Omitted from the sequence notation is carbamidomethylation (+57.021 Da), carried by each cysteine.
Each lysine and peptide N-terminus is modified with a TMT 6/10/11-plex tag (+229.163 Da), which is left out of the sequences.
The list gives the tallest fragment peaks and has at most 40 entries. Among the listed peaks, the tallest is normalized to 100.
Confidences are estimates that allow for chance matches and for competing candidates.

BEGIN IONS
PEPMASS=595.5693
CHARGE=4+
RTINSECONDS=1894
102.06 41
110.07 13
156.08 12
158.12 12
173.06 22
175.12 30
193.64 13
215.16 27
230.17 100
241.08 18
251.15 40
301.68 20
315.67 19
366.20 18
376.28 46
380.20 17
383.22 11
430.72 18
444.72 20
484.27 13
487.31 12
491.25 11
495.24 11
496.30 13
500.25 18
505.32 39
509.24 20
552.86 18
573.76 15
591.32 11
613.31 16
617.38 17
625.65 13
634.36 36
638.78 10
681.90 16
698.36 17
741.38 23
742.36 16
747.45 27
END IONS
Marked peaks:
376.28 y1 +K
505.32 y2 +E
634.36 y3 +E
747.45 y4 +L
552.86 y5^2+ +K
617.38 y6^2+ +E
681.90 y7^2+ +E
193.64 b1^2+ +R
251.15 b2^2+ +D
315.67 b3^2+ +E
380.20 b4^2+ +E
444.72 b5^2+ +E
509.24 b6^2+ +E
573.76 b7^2+ +E
625.65 b11^3+
487.31 y2-H2O
484.27 b2-NH3
613.31 b3-NH3
742.36 b4-NH3
591.32 prec-NH3^4+
102.06 immonium E
230.17 intact tag
Peptide: RDEEEEEEKLEEK [99%]
Calculated mass: 2378.2421 Da | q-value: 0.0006

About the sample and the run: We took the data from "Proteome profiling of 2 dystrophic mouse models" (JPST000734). Sample from Mus musculus. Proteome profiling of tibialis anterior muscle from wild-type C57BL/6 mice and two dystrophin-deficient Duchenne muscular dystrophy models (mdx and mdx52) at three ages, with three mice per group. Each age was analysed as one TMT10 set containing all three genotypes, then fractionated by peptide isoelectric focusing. The sample: strain: C57BL/6 background; material: tibialis anterior muscle; health: mixed: healthy and Duchenne muscular dystrophy models; time: 16 weeks of age; multiplexed genotypes: wild type, mdx, mdx52 (3 mice each); fraction: IEF fraction 31. For digestion, trypsin was used. Precursors were fragmented using HCD; instrument: Q Exactive.